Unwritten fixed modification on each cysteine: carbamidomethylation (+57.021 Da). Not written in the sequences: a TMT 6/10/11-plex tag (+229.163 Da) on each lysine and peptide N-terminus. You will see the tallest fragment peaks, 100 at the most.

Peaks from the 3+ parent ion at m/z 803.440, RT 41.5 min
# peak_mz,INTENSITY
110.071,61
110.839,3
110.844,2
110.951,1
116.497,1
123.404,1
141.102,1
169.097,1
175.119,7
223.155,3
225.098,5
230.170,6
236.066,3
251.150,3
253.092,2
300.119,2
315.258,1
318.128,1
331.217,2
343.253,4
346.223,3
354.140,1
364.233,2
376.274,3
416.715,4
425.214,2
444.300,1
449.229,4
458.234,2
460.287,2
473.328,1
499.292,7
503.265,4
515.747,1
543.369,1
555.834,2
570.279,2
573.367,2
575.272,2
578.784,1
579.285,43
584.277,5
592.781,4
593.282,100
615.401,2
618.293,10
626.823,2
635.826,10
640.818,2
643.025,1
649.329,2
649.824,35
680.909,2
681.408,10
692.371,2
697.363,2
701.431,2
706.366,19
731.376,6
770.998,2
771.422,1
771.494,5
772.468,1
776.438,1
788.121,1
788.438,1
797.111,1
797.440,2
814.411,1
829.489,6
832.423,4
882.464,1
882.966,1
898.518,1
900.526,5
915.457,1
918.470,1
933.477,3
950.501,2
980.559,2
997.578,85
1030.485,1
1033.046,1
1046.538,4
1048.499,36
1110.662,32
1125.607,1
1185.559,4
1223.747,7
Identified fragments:
b9(2+) 593.28
y10 997.58
imm H 110.07
b8 1048.50
b10(2+) 649.82
y11 1110.66
b11(2+) 706.37
b4 618.29
y12 1223.75
y1 175.12
y10(2+) 499.29
b5 731.38
y8 829.49
intact tag 230.17
int DH-28 225.10
y9 900.53
b9-18(2+) 584.28
b3 503.27
b9 1185.56
b6 832.42
b7 933.48
int HI 251.15
int HI-28 223.16
precursor-18(3+) 797.44
b10-18(2+) 640.82
y6 701.43
y10-17 980.56
y13(2+) 680.91
y5 573.37
int PAGAQ 425.21
y4 460.29
int DH 253.09
y11(2+) 555.83
b1 331.22
int TTD-18 300.12
b11-18(2+) 697.36
int HIL 364.23
int TTD 318.13
int TDH 354.14
b7-18 915.46
int PA 169.10
y7 772.47
b6-18 814.41
b16(2+) 918.47
int PA-28 141.10
b8-18 1030.49
First choice: TGDDITTDHILPAGAQITALR [high]
PTMs: only the fixed ones
Formula: C101[13C]4H175N28[15N]O35
Monoisotopic mass: 2407.2910 Da
Cleavages seen: 17 of 20
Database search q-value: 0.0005
Order taken from the database: G2-D3, T18-L20

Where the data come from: The sample originates from Oceanidesulfovibrio marinus. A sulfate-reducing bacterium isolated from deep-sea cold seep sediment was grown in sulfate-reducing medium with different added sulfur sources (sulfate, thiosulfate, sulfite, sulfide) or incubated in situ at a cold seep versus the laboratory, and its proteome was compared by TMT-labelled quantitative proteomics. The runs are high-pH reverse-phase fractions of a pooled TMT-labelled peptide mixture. Sample details: run type: fraction series; strain: CS1; material: cells. The digestion used trypsin. Instrument = Q Exactive Plus; fragmentation = HCD.